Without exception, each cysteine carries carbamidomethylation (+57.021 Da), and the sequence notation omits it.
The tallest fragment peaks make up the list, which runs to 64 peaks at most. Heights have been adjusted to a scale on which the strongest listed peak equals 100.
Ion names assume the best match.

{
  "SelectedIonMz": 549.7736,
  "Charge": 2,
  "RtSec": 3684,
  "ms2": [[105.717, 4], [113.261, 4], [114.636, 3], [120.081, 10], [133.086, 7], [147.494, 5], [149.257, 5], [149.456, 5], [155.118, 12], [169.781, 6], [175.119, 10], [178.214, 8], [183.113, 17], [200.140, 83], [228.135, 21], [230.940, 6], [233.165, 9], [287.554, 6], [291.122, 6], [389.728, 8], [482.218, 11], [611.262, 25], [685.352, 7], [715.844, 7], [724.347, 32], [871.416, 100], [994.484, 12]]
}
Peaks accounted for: 175.119 (y1 +R); 482.218 (y3 +CF); 611.262 (y4 +E); 724.347 (y5 +I); 871.416 (y6 +F); 228.135 (b2 +NI); 200.140 (a2); 120.081 (immonium F)
Sequence: NIFIECFR (high)
Modified residues: only the fixed ones
Chemical formula: C50H75N13O13S
Monoisotopic mass: 1097.5328 Da
Share of listed intensity explained: 68%
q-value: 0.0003
Protein's organism: Plasmodium berghei
Observed mass: 1097.533 Da
Residues whose order the peaks leave open: N1-I2, C6-F7

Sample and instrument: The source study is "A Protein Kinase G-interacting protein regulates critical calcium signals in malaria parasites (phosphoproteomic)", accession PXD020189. Material from Plasmodium berghei ANKA was analysed. The study examines how the cGMP-dependent protein kinase PKG controls calcium signals in malaria parasites through its partner protein ICM1. Phosphoproteomic analysis in Plasmodium berghei gametocytes maps a densely phosphorylated ICM1 region whose phosphorylation depends on PKG activity. Proteins separated by SDS-PAGE, 180-220 kDa band excised, in-gel trypsin digestion, TiO2 then Fe-NTA phosphopeptide enrichment; nanoLC C18 90 min gradient, Orbitrap Fusion Lumos DDA with HCD. Conditions of this sample: strain: ANKA. The sample was digested using trypsin. Measured on Orbitrap Fusion Lumos.